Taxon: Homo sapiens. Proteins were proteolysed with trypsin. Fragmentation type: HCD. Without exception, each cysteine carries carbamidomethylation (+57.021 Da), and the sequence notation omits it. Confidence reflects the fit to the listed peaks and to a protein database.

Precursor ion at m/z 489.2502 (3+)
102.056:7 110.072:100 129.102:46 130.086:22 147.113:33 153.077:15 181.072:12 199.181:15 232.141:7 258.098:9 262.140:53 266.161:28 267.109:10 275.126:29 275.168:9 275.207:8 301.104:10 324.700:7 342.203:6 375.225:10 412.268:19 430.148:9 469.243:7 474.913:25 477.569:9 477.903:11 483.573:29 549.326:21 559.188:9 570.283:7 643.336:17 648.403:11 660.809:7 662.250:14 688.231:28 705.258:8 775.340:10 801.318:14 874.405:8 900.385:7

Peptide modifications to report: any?
Yes, report carbamylation on the N-terminus.

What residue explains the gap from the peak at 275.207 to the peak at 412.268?
Difference 137.061, in line with histidine (H) (residue mass 137.059).

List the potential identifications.
(+43.01)-HHEEEIVHHKK, 99%

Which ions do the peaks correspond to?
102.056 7 immonium E
110.072 100 immonium H
129.102 46 y1-H2O
130.086 22 y1-NH3
147.113 33 y1
153.077 15 a1
181.072 12 b1
199.181 15 none
232.141 7 none
258.098 9 none
262.140 53 none
266.161 28 HK internal
267.109 10 HE internal
275.126 29 HH internal
275.168 9 y4++
275.207 8 y2
301.104 10 none
324.700 7 y5++
342.203 6 EIV internal
375.225 10 none
412.268 19 y3
430.148 9 none
469.243 7 none
474.913 25 none
477.569 9 none
477.903 11 none
483.573 29 prec-NH3+++
549.326 21 y4
559.188 9 none
570.283 7 none
643.336 17 y10++
648.403 11 none
660.809 7 none
662.250 14 none
688.231 28 none
705.258 8 b5
775.340 10 none
801.318 14 none
874.405 8 none
900.385 7 none

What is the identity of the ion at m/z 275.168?
For m/z 275.168, the assignment is y4++: the last 4 residues (HHKK), charge 2+.

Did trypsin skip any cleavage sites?
Yes; the enzyme missed 1, after K10.

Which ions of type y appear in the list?
y1, y2, y3, y4, y5 and y10.